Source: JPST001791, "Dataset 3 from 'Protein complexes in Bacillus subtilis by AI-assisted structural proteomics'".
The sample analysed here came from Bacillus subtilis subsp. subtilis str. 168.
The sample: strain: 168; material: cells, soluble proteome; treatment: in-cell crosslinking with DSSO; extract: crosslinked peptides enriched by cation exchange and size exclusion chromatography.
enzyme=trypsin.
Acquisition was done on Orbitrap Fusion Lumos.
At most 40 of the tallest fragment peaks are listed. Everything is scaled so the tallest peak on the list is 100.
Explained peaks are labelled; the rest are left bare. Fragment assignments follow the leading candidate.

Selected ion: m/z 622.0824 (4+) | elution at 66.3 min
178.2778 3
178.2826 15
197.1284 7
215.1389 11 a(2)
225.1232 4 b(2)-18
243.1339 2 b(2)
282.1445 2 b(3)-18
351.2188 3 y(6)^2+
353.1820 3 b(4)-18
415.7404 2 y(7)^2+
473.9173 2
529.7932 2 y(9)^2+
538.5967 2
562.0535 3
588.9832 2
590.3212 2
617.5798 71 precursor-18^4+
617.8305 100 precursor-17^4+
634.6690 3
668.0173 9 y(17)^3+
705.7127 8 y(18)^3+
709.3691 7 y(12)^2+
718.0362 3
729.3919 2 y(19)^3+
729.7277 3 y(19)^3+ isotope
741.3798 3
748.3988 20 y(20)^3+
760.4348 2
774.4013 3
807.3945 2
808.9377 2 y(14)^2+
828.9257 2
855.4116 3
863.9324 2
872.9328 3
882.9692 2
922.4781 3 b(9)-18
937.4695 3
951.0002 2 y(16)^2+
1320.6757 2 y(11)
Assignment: ELGALTHFAKPFDIDEIRDAVK
Confidence: 99%
Other possibilities: none found
Molecular formula: C113H177N29O34; Theoretical neutral mass: 2484.3013 Da; Precursor mass error: -0.3 ppm; Bond coverage: 11 of 21; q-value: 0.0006; Protein: Sporulation initiation phosphotransferase F (spo0F, P06628); Location: 95-116; Protein's organism: Bacillus subtilis; Neutral mass: 2484.300 Da